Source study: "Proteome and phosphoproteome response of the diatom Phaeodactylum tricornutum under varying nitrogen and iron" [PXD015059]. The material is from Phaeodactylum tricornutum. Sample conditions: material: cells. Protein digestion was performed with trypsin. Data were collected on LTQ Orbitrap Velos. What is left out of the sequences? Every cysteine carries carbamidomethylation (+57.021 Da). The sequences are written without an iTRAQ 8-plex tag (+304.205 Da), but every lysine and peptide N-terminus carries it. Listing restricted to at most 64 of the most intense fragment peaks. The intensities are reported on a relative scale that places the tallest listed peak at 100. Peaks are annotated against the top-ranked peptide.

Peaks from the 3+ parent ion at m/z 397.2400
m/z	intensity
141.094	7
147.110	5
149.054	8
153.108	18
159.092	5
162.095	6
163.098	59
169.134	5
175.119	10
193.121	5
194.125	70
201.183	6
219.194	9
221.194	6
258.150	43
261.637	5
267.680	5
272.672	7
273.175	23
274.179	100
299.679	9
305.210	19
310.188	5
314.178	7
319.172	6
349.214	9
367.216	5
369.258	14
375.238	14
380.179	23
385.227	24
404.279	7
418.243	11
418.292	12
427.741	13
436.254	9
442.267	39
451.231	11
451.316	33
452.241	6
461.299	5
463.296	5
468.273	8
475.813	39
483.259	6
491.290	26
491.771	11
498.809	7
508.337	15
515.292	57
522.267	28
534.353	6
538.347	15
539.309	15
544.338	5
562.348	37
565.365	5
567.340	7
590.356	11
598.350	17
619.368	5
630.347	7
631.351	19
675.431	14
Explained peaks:
175.119,y1
319.172,y3
418.243,y4
515.292,y5
258.150,y5++
404.279,b1
562.348,b3
675.431,b4
544.338,b3-H2O
534.353,a3
305.210,intact tag
Assignment: VTGIPVGSR, probability 90%
Modifications: only the fixed ones | Precursor error: -12.7 ppm | Explained intensity: 21% | Bonds covered: 6 of 8 | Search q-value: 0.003 | Protein match: Metallo-beta-lactamase domain-containing protein (PHATRDRAFT_44673, B7FUW1) | Location: 264-272 | Taxon: Phaeodactylum tricornutum